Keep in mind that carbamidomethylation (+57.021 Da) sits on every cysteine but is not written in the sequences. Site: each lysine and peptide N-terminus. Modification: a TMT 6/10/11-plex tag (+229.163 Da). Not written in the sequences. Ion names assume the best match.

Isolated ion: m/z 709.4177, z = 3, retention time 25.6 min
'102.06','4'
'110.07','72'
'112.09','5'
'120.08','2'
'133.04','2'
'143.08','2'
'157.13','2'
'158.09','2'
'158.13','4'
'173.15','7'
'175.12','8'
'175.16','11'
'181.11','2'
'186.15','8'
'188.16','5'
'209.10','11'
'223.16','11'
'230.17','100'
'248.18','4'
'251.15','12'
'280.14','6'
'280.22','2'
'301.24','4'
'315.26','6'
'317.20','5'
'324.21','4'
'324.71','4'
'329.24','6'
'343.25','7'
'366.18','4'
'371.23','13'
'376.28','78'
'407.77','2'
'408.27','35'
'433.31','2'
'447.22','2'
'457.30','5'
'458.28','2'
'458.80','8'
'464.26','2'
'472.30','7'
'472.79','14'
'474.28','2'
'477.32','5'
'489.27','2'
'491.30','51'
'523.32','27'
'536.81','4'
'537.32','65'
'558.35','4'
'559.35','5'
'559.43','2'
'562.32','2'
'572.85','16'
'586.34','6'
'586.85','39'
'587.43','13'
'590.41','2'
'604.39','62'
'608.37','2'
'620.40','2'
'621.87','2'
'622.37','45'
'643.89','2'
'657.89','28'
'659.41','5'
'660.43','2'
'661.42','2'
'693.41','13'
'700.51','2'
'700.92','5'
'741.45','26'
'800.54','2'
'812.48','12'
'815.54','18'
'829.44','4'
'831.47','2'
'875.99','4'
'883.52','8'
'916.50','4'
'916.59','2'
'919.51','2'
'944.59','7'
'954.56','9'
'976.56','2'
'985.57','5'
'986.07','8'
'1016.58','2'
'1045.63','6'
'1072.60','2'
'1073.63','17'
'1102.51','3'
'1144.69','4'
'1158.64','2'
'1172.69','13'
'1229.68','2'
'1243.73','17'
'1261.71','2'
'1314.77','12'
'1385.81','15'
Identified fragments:
376.28: y1 +K
491.30: y2 +D
604.39: y3 +L
741.45: y4 +H
371.23: y4²⁺
812.48: y5 +A
883.52: y6 +A
954.56: y7 +A
587.43: b1 +K
700.51: b2 +L
815.54: b3 +D
408.27: b3²⁺
944.59: b4 +E
472.79: b4²⁺
1073.63: b5 +E
537.32: b5²⁺
1172.69: b6 +V
586.85: b6²⁺
1243.73: b7 +A
622.37: b7²⁺
1314.77: b8 +A
657.89: b8²⁺
1385.81: b9 +A
693.41: b9²⁺
875.99: b12²⁺ +HLD
474.28: y2-NH3
559.43: a1
916.59: a4
1045.63: a5
1144.69: a6
143.08: internal AA
181.11: internal AH-CO
209.10: internal AH
223.16: internal HL-CO
251.15: internal HL
280.14: internal AAH
366.18: internal HLD
102.06: immonium E
110.07: immonium H
230.17: cleaved tag
Sequences that fit:
  KLDEEVAAAHLDK (prob. 99%)
Modifications: only the fixed ones | Formula: C86[13C]12H163N20[15N]3O28 | Theoretical neutral mass: 2125.2352 Da | Precursor mass error: -1.8 ppm | Intensity explained: 76% | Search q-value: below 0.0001 | Taxon: Danio rerio | Order not fixed by the main ion series: none

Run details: Species sampled: Danio rerio. Recorded for this sample: material: testis; time: 21 days exposure. The digesting enzyme was trypsin. Instrument | Q Exactive.